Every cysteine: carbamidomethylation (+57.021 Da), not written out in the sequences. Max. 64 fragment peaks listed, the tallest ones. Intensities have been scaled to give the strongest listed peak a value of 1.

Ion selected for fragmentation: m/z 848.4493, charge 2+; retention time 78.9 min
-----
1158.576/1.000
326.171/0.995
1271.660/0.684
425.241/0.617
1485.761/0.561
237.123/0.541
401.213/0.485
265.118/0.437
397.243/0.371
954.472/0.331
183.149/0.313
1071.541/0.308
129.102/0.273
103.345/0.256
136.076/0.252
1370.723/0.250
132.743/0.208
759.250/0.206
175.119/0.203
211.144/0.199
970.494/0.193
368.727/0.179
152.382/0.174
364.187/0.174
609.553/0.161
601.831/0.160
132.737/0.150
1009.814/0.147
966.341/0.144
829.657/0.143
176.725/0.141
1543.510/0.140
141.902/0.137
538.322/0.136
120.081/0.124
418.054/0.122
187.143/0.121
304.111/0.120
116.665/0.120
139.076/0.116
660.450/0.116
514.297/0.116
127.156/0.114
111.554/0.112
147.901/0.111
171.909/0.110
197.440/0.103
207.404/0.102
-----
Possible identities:
1) PLDVISTNVNEIPER | 99%
Modifications: none
Formula: C73H122N20O26
Calculated monoisotopic mass: 1694.8839 Da
Share of listed intensity explained: 52%
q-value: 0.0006
From protein: Hemicentin-1 (HMCN1, A0A2B4SKM3)
Location: 612-626
Species: Stylophora pistillata
Specificity: one end was not made by the enzyme
Interpreted peaks: y1 175.12 | a2 183.15 | b2 211.14 | b3 326.17 | a4 397.24 | y3 401.21 | b4 425.24 | y4 514.30 | b5 538.32 | y8 970.49 | y9 1071.54 | y10 1158.58 | y11 1271.66 | y12 1370.72 | y13 1485.76

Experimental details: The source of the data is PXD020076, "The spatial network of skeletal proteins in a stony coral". Source species: Stylophora pistillata. Recorded for this sample: material: skeleton (cleaned skeletal powder); treatment: BS3 cross-linking; extract: EDTA-soluble skeletal organic matrix. Proteins were subjected to digestion with trypsin. The mass spectrometer used for acquisition was Q Exactive HF.